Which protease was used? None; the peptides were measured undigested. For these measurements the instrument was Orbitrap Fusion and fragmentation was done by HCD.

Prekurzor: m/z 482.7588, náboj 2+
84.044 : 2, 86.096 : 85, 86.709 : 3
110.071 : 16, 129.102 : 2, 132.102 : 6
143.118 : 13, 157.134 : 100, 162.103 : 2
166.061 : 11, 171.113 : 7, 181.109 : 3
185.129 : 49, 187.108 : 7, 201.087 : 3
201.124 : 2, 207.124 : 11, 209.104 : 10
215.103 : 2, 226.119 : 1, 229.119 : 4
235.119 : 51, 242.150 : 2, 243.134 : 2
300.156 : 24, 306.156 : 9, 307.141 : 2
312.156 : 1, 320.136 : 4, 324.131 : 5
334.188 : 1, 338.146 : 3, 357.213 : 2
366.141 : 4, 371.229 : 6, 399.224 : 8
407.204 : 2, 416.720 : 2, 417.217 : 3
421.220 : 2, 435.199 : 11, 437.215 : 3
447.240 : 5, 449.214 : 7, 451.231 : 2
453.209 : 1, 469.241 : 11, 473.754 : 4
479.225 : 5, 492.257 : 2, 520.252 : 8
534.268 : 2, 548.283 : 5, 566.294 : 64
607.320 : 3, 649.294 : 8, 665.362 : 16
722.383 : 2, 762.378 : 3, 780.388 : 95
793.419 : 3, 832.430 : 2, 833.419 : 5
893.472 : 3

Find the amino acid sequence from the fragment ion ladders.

In neutral form, the 2+ precursor at m/z 482.7588 has a mass of 963.503 Da.

Here is the y series, read from the C-terminus and starting from water plus a proton (19.018):
y1 132.102: +113.084 = L/I
y 469.241: +337.139 = an unresolved gap
y 566.294: +97.053 = P
y 665.362: +99.068 = V
y 780.388: +115.026 = D
y 893.472: +113.084 = L/I
Last y ion to MH+: 71.04 = A

b ions read from the N-terminal end; the starting point is a proton (1.007):
b2 185.129: +184.122 = a gap consistent with A + L/I
b3 300.156: +115.027 = D
b4 399.224: +99.068 = V
b 833.419: +434.195 = an unresolved gap
Delta (MH+ - H2O - last b): 113.08 = L/I

The steps fix ALDVP[337.139 Da]L, where a mass stands for residues that they leave open. Mass does not tell L from I, so L stands for either.

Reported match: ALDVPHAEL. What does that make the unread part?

337.139: HAE, 337.139 by calculation
Whole peptide: calculated 963.503 Da, measured 963.503.

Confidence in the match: 99%
Peaks accounted for: 84.04 [Imm-E-H2O], 86.10 [Imm-L/I], 110.07 [Imm-H], 132.10 [y1], 157.13 [a2], 181.11 [HA-CO internal], 185.13 [b2], 187.11 [DV-CO internal], 201.09 [AE internal], 201.12 [LD-CO internal], 207.12 [PH-CO internal], 209.10 [HA internal], 215.10 [DV internal], 226.12 [y4-H2O++], 229.12 [LD internal], 235.12 [PH internal], 243.13 [y2-H2O], 300.16 [b3], 306.16 [PHA internal], 312.16 [DVP internal], 320.14 [HAE-H2O internal], 334.19 [VPH internal], 338.15 [HAE internal], 371.23 [a4], 399.22 [b4], 435.20 [PHAE internal], 447.24 [y8++], 449.21 [DVPH internal], 451.23 [y4-H2O], 469.24 [y4], 473.75 [p-H2O++], 548.28 [y5-H2O], 566.29 [y5], 665.36 [y6], 762.38 [y7-H2O], 780.39 [y7], 833.42 [b8], 893.47 [y8]